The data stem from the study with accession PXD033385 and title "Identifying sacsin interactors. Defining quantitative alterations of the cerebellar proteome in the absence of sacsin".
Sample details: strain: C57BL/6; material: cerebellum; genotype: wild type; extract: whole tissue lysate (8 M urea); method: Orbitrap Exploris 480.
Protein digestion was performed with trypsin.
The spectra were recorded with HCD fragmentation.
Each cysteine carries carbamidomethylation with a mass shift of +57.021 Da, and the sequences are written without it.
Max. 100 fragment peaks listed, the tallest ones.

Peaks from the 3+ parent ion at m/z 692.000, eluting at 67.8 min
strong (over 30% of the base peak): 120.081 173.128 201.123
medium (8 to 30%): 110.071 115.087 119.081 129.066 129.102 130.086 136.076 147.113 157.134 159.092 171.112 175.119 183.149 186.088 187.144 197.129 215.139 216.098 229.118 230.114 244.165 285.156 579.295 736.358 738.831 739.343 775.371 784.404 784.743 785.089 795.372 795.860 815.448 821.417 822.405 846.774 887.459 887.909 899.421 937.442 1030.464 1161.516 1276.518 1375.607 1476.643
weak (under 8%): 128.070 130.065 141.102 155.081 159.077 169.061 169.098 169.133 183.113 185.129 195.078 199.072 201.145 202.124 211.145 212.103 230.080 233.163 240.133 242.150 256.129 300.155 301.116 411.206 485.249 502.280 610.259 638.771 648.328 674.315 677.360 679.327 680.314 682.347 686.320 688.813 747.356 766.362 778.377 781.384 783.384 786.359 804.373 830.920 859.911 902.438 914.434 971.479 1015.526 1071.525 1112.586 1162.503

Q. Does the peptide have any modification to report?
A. Nope.

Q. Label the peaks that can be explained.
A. 173.128 [a2], 201.123 [b2], 136.076 [imm. Y], 147.113 [y1], 129.102 [y1-H2O], 937.442 [y17(2+)], 1276.518 [y11], 887.909 [y16(2+)], 285.156 [int(VGQ)], 736.358 [y7], 130.086 [y1-NH3], 1476.643 [y13], 899.421 [y8], 1030.464 [y9], 795.372 [y14(2+)], 738.831 [y13(2+)], 1161.516 [y10], 1375.607 [y12], 679.327 [y6], 686.320 [precursor-NH3(3+)], 786.359 [y14-H2O(2+)], 183.113 [b2-H2O], 638.771 [y11(2+)]

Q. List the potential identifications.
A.
  TVVGQITVDMMYGGMRGMK [99%]

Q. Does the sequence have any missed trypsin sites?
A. No cut occurred after R16, so the count is 1.

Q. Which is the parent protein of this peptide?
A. Citrate synthase, mitochondrial (CS, O75390, Homo sapiens), residues 58 to 76; number of other genes with the same peptide: 2.

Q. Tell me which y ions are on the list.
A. y1, y6, y7, y8, y9, y10, y11, y12, y13, y14, y16 and y17.

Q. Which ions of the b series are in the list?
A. b2.